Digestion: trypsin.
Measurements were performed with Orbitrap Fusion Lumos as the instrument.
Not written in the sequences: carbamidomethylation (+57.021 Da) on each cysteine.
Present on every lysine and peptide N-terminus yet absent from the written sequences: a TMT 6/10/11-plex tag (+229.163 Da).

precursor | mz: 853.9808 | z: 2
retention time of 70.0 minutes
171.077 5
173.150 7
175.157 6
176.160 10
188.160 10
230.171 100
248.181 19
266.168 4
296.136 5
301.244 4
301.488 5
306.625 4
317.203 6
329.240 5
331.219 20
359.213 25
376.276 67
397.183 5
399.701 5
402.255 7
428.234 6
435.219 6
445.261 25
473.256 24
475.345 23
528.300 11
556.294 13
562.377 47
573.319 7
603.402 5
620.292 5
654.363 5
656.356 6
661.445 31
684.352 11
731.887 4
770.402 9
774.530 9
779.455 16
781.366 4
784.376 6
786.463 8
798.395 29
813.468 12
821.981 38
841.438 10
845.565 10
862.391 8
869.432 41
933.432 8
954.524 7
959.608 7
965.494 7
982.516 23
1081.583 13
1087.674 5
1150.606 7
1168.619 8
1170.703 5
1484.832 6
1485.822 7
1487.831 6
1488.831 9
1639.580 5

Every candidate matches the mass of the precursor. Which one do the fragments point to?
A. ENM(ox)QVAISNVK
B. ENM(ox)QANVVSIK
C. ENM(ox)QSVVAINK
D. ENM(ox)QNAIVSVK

Option D. Ion types: b and y; matched: 7 for A, 8 for B, 7 for C and 13 for D.

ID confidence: 99%
Matched peaks:
- cleaved tag, 230.17
- a(1), 331.22
- b(1), 359.21
- y(1), 376.28
- a(2), 445.26
- b(2), 473.26
- y(2), 475.35
- b(3)-CH4SO, 556.29
- y(3), 562.38
- b(3), 620.29
- y(4), 661.45
- b(4)-CH4SO, 684.35
- y(5), 774.53
- b(5)-CH4SO, 798.40
- prec-CH4SO²⁺, 821.98
- y(6), 845.57
- b(5), 862.39
- b(6)-CH4SO, 869.43
- b(6), 933.43
- y(7), 959.61
- b(7)-CH4SO, 982.52
- b(8)-CH4SO, 1081.58
- y(8), 1087.67
- b(9)-CH4SO, 1168.62
- y(9)-CH4SO, 1170.70